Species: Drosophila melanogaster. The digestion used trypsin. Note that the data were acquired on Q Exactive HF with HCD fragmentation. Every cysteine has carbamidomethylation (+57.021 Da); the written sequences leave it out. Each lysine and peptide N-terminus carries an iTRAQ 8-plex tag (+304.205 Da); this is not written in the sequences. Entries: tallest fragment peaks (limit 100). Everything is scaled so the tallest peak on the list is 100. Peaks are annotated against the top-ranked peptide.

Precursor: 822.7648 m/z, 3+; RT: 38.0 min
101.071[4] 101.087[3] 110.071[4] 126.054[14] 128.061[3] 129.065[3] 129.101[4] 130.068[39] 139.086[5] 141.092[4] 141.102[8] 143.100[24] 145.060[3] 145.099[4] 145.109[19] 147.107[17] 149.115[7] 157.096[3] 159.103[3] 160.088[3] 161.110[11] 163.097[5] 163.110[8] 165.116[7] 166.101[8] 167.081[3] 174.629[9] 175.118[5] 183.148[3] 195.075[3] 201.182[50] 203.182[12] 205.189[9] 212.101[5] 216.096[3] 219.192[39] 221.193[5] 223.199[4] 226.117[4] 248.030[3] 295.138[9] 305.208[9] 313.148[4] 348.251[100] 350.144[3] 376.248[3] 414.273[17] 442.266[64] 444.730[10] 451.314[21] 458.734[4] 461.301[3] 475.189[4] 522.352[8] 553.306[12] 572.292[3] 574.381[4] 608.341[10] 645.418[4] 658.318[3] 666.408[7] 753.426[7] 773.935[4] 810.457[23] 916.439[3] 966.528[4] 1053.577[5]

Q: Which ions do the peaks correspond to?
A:
  451.31 y1
  522.35 y2
  666.41 y4
  810.46 y6
  1053.58 y9
  442.27 b1
  458.73 b5^2
  572.29 b7^2
  608.34 b3-98
  414.27 a1
  216.10 internal GSA
  475.19 internal PS(+79.97)PL
  110.07 imm. H
  305.21 tag ion

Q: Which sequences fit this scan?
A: HPS(+79.97)PLLNNGVSGVGSGSAK
Confidence: almost certain, 99%
Could also be: none in contention